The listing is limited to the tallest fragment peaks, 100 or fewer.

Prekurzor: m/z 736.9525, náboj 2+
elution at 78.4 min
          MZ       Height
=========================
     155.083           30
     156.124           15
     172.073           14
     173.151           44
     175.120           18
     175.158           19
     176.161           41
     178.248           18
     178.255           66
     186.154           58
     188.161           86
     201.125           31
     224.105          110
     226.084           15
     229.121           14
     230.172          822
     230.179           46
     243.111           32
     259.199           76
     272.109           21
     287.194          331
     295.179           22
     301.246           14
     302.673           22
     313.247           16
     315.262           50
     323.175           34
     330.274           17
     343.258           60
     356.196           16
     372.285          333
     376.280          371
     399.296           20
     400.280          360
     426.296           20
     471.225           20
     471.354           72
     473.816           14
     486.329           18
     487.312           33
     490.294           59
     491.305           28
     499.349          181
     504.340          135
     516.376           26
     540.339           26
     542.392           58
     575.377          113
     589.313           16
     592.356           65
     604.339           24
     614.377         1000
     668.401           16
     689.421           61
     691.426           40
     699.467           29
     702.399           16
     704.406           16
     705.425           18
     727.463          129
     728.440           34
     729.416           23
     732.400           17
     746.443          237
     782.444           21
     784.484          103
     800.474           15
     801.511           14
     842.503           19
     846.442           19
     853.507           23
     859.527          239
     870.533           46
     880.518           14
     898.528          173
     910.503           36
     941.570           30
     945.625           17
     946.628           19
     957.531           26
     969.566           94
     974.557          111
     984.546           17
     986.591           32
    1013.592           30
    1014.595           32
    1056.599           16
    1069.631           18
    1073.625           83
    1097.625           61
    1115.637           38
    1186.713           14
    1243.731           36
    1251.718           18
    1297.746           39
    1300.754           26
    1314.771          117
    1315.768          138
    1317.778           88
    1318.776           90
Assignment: [+229.1629]-GIVDIGNAQK[+229.1629]
Confidence in the match: confident, 99%
Close rivals: -
Modifications: a TMT 6/10/11-plex tag on the N-terminus and a TMT 6/10/11-plex tag on K10
Backbone bonds with an ion: 9 of 9
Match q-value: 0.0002
From protein: Acetaldehyde dehydrogenase (Dhaf_1244, B8G186)
Residues: 178-187
Taxon: Desulfitobacterium hafniense
Observed mass: 1471.890 Da
Assigned peaks:
int(GN)	172.073
int(DI-CO)	201.125
int(DI)	229.121
intact tag	230.172
int(GNA)	243.111
a1	259.199
b1	287.194
int(IGNA)	356.196
a2	372.285
y1	376.280
b2	400.280
a3	471.354
y2-H2O	486.329
y2-NH3	487.312
b3	499.349
y2	504.340
y3	575.377
b4	614.377
y4	689.421
a5	699.467
b5	727.463
parent-NH3²⁺	728.440
y5-NH3	729.416
y5	746.443
b6	784.484
y6-NH3	842.503
y6	859.527
a7	870.533
b7-H2O	880.518
b7	898.528
a8	941.570
y7-NH3	957.531
b8	969.566
y7	974.557
y8-NH3	1056.599
a9	1069.631
y8	1073.625
b9	1097.625
y9	1186.713

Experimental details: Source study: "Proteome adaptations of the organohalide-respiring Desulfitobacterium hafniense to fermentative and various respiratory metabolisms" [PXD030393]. Sample from Desulfitobacterium hafniense DCB-2. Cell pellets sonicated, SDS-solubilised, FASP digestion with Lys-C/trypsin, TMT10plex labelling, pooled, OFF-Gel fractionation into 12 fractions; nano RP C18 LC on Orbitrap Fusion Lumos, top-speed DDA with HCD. The sample: strain: DCB-2; material: cells; extract: OFF-Gel peptide fraction; fraction: 07. Digested with trypsin. Instrument used: Orbitrap Fusion Lumos. Fragmentation used: HCD.